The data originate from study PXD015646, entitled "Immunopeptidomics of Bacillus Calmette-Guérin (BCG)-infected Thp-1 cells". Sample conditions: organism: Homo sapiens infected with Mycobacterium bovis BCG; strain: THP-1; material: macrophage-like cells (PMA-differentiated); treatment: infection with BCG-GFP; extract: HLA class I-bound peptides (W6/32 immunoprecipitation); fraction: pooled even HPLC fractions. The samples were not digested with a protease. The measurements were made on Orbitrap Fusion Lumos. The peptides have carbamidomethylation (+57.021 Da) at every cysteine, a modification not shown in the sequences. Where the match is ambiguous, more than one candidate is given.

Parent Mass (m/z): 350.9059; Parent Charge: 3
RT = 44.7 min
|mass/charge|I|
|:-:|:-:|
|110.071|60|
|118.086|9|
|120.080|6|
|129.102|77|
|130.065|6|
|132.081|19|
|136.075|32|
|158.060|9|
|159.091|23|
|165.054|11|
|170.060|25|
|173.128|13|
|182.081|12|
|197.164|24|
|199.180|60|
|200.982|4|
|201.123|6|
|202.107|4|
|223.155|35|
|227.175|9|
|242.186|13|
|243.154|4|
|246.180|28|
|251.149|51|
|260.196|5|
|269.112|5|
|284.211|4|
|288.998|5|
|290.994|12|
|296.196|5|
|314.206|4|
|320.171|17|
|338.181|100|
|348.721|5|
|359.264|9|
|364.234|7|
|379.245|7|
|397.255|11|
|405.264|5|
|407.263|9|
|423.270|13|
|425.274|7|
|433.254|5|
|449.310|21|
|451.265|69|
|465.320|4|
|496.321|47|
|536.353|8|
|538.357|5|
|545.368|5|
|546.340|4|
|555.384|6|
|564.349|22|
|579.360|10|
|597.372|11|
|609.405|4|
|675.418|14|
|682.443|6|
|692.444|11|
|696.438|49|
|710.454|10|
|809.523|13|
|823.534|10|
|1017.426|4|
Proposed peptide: KLISIHIKV
Confidence in the match: 99%
PTMs: none
Residues the ladder does not order: K1-L2
Explained peaks: 338.181 [internal SIH] | 451.265 [internal ISIH] | 110.071 [imm(H)] | 696.438 [y6] | 496.321 [y4] | 246.180 [y2] | 320.171 [internal SIH-H2O] | 675.418 [b6-NH3] | 242.186 [b2] | 809.523 [y7] | 692.444 [b6] | 359.264 [y3] | 118.086 [y1] | 379.245 [internal HIK] | 364.234 [internal IHI] | 425.274 [b4-NH3] | 555.384 [b5] | 348.721 [y6++] | 296.196 [internal LIS-H2O] | 538.357 [b5-NH3] | 405.264 [y7++] | 609.405 [y5] | 314.206 [internal LIS]